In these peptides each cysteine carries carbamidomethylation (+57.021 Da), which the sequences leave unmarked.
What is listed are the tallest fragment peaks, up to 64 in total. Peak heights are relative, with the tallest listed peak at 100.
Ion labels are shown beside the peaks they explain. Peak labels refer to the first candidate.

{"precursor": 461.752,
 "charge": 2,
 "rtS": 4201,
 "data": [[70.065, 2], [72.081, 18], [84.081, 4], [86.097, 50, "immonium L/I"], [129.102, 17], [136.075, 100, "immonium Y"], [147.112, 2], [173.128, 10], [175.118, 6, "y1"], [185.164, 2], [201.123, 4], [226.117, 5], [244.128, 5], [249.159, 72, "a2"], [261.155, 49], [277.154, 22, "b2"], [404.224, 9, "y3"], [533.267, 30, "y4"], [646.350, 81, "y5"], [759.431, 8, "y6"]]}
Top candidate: YLIEQTR
Match confidence: 0.99
Alternatives: nothing close
Molecular formula: C41H67N11O13
Intensity explained: 76%
Backbone bonds with an ion: 5 of 6
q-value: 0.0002
Source protein: Fructose-1,6-bisphosphatase class 1 (fbp, Q88CY9)
Position in protein: 9-15
Organism: Pseudomonas putida
Order not fixed by the main ion series: Q5-T6

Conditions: The sample originates from Pseudomonas putida KT2440. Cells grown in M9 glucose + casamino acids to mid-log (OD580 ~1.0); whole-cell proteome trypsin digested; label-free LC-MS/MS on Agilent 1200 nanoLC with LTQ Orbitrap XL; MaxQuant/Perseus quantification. Sample conditions: strain: PaW85 (KT2440 isogenic); material: whole cells; genotype: rluA deletion; medium: M9 glucose + casamino acids; time: mid-log phase. Proteins were subjected to digestion with trypsin. The mass spectrometer was LTQ Orbitrap XL.